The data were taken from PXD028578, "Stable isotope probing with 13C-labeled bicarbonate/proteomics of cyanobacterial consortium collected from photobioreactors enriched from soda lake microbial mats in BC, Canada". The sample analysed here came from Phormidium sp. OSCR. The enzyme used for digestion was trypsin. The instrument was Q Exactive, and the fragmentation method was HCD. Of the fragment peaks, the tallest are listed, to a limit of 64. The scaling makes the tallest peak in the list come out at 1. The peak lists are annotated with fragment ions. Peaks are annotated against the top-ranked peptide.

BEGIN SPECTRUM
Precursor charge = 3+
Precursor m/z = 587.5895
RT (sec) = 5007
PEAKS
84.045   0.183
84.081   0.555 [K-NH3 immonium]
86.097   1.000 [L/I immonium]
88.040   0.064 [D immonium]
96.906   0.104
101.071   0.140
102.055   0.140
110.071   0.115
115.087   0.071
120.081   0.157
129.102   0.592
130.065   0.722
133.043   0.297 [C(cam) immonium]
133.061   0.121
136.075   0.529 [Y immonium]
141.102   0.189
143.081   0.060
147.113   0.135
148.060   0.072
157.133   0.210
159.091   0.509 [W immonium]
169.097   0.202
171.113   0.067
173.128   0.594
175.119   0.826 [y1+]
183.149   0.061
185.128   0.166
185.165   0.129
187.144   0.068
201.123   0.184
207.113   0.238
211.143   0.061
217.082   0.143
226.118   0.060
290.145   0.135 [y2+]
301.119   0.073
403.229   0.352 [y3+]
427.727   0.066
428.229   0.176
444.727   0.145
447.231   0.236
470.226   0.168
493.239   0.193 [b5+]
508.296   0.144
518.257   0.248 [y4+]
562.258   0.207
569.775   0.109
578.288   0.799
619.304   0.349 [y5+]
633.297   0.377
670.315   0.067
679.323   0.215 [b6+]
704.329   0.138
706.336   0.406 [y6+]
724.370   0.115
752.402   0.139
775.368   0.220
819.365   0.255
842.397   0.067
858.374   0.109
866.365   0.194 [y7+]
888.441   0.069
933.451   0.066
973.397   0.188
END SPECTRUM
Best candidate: KSGGYWTDC[+57.0215]STDLDR (high, 99%)
Modified residues: carbamidomethylation on C9
Monoisotopic mass: 1759.7472 Da
Mass error: -0.3 ppm
Share of listed intensity explained: 40%
Backbone bonds with an ion: 9 of 14
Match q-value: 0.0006